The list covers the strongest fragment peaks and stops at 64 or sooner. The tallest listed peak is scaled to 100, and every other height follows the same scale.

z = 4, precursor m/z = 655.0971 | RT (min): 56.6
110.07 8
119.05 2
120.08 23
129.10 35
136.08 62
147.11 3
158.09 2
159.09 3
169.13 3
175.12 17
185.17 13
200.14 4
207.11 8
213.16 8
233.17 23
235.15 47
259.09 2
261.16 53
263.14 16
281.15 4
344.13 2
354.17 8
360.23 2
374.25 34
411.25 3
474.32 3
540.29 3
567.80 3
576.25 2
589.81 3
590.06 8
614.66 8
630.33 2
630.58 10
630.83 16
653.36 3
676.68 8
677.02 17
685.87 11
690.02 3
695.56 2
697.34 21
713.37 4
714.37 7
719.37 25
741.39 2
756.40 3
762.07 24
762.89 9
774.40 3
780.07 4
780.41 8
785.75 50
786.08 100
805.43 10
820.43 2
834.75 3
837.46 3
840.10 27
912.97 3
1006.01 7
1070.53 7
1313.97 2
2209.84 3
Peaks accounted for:
- y1, 175.12
- y6, 697.34
- y11++, 685.87
- y14+++, 614.66
- y15+++, 676.68
- y16+++, 719.37
- y17+++, 762.07
- y18+++, 785.75
- y19+++, 840.10
- y19++++, 630.33
- b2, 263.14
- b18+++, 786.08
- y1-NH3, 158.09
- y12-H2O++, 741.39
- y14-NH3++, 912.97
- y15-NH3++, 1006.01
- a2, 235.15
- internal-AK, 200.14
- immonium H, 110.07
- immonium Y, 136.08
- immonium W, 159.09
- y15+++ iso1, 677.02
Proposed peptide: VYAKQWWREYLQIRPSHNSR
P(correct): 99%
Other candidates: -
Mods: none
Elemental formula: C120H177N37O30
Theoretical neutral mass: 2616.3462 Da
Mass error: +5.0 ppm
Share of listed intensity explained: 57%
Backbone bonds with an ion: 10 of 19
Organism: Homo sapiens
Order not fixed by the main ion series: W7-E9, Y10-R14, P15-N18

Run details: Source organism: Homo sapiens. Fragmentation: HCD.